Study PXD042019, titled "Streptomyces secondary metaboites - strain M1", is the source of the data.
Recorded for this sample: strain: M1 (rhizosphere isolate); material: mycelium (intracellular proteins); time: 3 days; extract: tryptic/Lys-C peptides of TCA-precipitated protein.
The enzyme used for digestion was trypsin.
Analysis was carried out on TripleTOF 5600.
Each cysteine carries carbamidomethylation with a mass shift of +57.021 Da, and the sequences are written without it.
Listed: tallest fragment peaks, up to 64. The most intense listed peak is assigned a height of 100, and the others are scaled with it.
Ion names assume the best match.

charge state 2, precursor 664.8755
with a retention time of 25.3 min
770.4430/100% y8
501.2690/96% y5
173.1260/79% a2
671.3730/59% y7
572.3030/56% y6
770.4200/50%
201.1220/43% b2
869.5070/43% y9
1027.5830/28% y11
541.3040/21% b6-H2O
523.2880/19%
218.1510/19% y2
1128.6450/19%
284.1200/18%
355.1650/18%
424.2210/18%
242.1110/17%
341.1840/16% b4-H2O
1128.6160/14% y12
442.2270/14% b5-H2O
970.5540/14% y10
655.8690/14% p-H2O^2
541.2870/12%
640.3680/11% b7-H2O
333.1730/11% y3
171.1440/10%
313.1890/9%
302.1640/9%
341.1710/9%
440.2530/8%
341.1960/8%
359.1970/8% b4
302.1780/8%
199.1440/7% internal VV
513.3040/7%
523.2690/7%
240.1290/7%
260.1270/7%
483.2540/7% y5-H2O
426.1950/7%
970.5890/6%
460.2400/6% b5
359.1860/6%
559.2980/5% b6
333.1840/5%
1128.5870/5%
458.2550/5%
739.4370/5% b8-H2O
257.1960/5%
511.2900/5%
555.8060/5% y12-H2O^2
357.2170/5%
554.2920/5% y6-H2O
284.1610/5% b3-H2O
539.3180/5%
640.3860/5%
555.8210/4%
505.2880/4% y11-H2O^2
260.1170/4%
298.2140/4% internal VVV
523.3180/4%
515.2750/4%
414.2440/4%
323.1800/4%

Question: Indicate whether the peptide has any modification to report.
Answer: No, there is none to report.

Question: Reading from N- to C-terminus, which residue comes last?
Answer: Lysine, K.

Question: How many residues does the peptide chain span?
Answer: 14 residues long.

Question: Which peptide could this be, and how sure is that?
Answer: SLTGTVVVAPADAK, 0.99

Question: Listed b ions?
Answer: b2, b4, b5 and b6.

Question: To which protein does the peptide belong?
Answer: Large ribosomal subunit protein bL35 (rpmI, A0A2U8NVB1), residues 43 to 56.